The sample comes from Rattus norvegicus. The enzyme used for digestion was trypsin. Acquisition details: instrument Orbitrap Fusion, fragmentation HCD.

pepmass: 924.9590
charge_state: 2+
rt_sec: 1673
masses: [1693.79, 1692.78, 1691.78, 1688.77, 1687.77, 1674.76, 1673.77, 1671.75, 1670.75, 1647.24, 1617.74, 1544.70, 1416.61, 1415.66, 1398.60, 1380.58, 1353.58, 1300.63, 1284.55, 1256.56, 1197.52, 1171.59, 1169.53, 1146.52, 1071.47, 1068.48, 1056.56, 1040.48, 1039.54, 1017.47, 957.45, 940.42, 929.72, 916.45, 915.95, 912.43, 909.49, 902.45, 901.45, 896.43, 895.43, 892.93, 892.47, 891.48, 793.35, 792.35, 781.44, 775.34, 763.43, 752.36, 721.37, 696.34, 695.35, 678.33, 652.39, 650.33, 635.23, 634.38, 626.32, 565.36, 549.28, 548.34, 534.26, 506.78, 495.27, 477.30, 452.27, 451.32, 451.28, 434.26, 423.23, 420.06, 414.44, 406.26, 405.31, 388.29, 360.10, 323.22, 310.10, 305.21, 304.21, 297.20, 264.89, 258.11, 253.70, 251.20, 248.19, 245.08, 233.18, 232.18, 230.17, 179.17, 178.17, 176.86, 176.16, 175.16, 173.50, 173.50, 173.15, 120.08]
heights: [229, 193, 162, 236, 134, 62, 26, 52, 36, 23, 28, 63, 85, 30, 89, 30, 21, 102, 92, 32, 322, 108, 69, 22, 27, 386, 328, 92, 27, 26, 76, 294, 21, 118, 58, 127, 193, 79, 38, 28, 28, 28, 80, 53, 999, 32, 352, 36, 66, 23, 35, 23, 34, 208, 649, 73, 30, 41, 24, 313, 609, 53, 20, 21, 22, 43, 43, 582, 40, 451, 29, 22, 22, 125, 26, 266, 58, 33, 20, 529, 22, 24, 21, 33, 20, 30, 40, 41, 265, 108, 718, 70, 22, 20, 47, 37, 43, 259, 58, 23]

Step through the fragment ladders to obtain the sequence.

Precursor (2+) at m/z 924.9590: neutral mass 1847.903 Da.

y series | from C-terminus | start H2O + H+ (19.018):
y1 451.32: +432.30 = K(+304.21)
y2 565.36: +114.04 = N
y3 652.39: +87.03 = S
y4 781.44: +129.05 = E
y5 909.49: +128.05 = Q
y6 1056.56: +147.07 = F
y7 1171.59: +115.03 = D
y8 1300.63: +129.04 = E
y9 1415.66: +115.03 = D
Gap from the last y ion to MH+: 433.25 = E with the terminal +304.21

Reading the b ions from the N-terminus, with a proton (1.007) as the start:
b1 434.26: +433.25 = E with the terminal +304.21
b2 549.28: +115.02 = D
b3 678.33: +129.05 = E
b4 793.35: +115.02 = D
b5 940.42: +147.07 = F
b6 1068.48: +128.06 = Q
b7 1197.52: +129.04 = E
b8 1284.55: +87.03 = S
b9 1398.60: +114.05 = N
Final b -> MH+ less water: 432.30 = K(+304.21)

The sequence assigned to this spectrum is (tmtpro)-EDEDFQESNK(tmtpro), and its computed mass is 1847.903 Da.

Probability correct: 99%
Assigned peaks: 451.32 y1, 565.36 y2, 652.39 y3, 781.44 y4, 909.49 y5, 1056.56 y6, 1171.59 y7, 1300.63 y8, 1415.66 y9, 434.26 b1, 549.28 b2, 678.33 b3, 793.35 b4, 940.42 b5, 1068.48 b6, 1197.52 b7, 1284.55 b8, 1398.60 b9, 548.34 y2-NH3, 634.38 y3-H2O, 763.43 y4-H2O, 891.48 y5-H2O, 892.47 y5-NH3, 1039.54 y6-NH3, 775.34 b4-H2O, 1380.58 b9-H2O, 406.26 a1, 650.33 a3, 912.43 a5, 1040.48 a6, 1169.53 a7, 1256.56 a8, 915.95 prec-H2O 2+, 916.45 prec-NH3 2+, 245.08 internal DE, 258.11 internal QE, 360.10 internal DED, 120.08 immonium F, 305.21 tag ion